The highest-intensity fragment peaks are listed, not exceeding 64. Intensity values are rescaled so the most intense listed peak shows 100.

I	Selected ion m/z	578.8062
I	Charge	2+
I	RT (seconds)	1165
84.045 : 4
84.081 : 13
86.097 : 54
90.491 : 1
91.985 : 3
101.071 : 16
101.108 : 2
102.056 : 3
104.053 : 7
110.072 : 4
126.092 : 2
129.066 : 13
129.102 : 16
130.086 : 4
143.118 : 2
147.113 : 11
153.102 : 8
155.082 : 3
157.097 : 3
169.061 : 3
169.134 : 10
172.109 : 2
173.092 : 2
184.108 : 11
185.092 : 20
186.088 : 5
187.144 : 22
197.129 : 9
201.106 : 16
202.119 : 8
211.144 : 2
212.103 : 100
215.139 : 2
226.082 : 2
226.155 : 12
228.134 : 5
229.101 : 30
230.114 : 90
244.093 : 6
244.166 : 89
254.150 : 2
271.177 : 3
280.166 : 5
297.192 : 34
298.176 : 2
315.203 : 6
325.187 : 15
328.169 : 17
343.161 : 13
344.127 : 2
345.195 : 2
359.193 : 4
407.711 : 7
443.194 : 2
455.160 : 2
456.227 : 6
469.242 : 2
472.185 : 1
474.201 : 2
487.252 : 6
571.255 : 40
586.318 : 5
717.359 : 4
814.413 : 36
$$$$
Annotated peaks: 147.113 y1; 244.166 y2; 359.193 y3; 487.252 y4; 586.318 y5; 717.359 y6; 814.413 y7; 407.711 y7++; 129.066 b2; 230.114 b3; 129.102 y1-H2O; 130.086 y1-NH3; 226.155 y2-H2O; 469.242 y4-H2O; 212.103 b3-H2O; 325.187 b4-H2O; 101.071 a2; 202.119 a3; 155.082 int AT-H2O; 173.092 int AT; 187.144 int TL-CO; 197.129 int TL-H2O; 201.106 int PM-CO; 211.144 int LP; 215.139 int TL; 228.134 int VQ; 229.101 int PM; 244.093 int QD; 328.169 int PMV; 343.161 int VQD; 456.227 int PMVQ; 474.201 int MVQD; 571.255 int PMVQD; 84.045 imm(Q-NH3); 84.081 imm(K-NH3); 86.097 imm(L/I); 101.108 imm(K); 104.053 imm(M)
Putative IDs:
#1 GATLPMVQDPK | almost certain
Modifications: none | Formula: C50H85N13O16S | Error: +1.8 ppm | Share of listed intensity explained: 83% | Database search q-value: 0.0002 | Precursor neutral mass: 1155.598 Da | Stretches of unproven order: G1-A2

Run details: Recorded for this sample: organism: Vibrio anguillarum. Cleavage enzyme: trypsin. Instrument used: Q Exactive. Fragmentation used: HCD.